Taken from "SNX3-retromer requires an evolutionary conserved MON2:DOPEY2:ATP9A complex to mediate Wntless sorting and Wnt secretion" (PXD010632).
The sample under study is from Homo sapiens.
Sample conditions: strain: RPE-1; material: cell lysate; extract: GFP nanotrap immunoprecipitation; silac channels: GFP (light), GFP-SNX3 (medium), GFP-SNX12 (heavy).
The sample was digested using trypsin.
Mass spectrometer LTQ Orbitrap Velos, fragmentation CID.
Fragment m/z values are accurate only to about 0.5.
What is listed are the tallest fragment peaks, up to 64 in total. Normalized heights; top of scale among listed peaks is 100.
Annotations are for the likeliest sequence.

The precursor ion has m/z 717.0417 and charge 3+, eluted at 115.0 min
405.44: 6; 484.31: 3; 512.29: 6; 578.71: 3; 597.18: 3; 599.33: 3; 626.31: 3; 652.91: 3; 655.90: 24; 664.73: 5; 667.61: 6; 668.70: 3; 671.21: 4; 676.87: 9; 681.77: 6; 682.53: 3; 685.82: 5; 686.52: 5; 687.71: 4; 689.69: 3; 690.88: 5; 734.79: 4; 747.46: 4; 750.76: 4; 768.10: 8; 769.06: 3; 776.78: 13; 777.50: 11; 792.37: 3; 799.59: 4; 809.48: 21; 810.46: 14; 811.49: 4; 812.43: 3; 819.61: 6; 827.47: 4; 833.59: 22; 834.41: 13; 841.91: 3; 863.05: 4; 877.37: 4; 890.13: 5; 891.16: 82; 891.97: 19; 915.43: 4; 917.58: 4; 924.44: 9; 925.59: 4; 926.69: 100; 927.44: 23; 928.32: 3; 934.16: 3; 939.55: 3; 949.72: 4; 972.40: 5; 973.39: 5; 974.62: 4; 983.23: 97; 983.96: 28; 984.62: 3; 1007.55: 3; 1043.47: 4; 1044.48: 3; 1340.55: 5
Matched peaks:
y4	512.29
y7 +PSL	809.48
y8 +D	924.44
y11²⁺ +HYQ	676.87
y13²⁺ +EA	776.78
y14²⁺ +I	833.59
y15²⁺ +D	891.16
y16²⁺ +A	926.69
y17²⁺ +L	983.23
y17³⁺	655.90
b5	484.31
b12	1340.55
b15²⁺ +PSL	819.61
y7-NH3	792.37
y8 isotope	925.59
Top candidate: ALLADIEAHYQDPSLPYPK[Label:13C(6)15N(2)]
Confidence: 0.99
PTMs: a heavy SILAC label on K19
Error: +2.3 ppm
Explained intensity: 59%
Cleavages seen: 9 of 18
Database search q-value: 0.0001
Source protein: WASH complex subunit 5 (WASHC5, Q12768)
Residues: 986-1004